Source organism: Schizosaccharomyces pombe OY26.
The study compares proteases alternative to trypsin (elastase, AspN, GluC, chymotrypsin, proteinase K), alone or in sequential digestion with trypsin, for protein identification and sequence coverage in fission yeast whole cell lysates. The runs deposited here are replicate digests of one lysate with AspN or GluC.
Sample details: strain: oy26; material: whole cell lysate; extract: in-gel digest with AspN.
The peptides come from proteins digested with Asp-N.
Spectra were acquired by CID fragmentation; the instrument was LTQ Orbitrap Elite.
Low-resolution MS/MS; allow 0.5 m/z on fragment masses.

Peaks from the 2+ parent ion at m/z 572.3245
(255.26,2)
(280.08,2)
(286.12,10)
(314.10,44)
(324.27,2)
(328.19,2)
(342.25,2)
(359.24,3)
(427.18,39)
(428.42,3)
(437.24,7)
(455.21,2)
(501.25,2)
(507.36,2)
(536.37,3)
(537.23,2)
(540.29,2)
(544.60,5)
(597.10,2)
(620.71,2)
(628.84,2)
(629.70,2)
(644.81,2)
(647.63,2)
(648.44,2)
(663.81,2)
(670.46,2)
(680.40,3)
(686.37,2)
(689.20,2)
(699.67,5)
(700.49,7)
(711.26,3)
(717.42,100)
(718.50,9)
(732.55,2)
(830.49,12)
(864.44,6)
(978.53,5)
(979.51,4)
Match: [+42.0106]-GDVIPLKVNF, firm
Monoisotopic mass: 1142.6336 Da
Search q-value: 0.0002
Fragment assignments:
280.08 → y2
507.36 → y4
717.42 → y6
359.24 → y6 2+
830.49 → y7
314.10 → b3
427.18 → b4
864.44 → b8
978.53 → b9
286.12 → a3
718.50 → y6 isotope